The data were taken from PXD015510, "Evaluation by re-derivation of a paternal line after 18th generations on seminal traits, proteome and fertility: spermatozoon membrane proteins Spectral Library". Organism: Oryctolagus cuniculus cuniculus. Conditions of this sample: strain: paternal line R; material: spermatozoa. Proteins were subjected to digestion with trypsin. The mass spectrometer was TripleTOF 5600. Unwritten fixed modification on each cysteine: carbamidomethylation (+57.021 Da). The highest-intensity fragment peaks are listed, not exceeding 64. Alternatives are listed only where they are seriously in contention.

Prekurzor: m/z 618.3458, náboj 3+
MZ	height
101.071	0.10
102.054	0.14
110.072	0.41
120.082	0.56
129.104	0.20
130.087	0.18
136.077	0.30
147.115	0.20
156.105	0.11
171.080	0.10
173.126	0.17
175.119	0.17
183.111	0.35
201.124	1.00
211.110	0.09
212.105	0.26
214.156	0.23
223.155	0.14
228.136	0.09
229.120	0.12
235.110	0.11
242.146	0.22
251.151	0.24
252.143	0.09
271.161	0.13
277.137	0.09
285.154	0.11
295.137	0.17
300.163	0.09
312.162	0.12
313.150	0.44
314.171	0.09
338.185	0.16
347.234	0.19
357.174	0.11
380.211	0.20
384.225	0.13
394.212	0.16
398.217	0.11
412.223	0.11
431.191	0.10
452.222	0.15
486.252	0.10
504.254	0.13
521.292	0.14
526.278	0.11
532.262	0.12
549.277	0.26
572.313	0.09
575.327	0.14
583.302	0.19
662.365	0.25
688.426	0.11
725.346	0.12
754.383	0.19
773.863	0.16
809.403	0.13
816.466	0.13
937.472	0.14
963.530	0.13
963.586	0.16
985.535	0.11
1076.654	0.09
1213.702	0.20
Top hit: EVPNTVHLFQLDITVK
Certainty: fairly confident, 90%
Modifications: none
Molecular formula: C85H137N21O25
Theoretical neutral mass: 1852.0094 Da
Intensity explained: 39%
Bonds covered: 6 of 15
Order not shown by the fragments: E1-V2, P3-V6, L8-Q10, L11-I13, T14-V15
What each peak is: 147.115 y1 +K; 347.234 y3 +TV; 688.426 y6 +LDI; 1076.654 y9 +LFQ; 1213.702 y10 +H; 229.120 b2 +EV; 583.302 b10²⁺; 129.104 y1-H2O; 130.087 y1-NH3; 211.110 b2-H2O; 102.054 a1; 201.124 a2; 338.185 internal TVH; 412.223 internal VPNT; 526.278 internal HLFQ; 662.365 internal PNTVHL; 101.071 immonium Q; 110.072 immonium H; 120.082 immonium F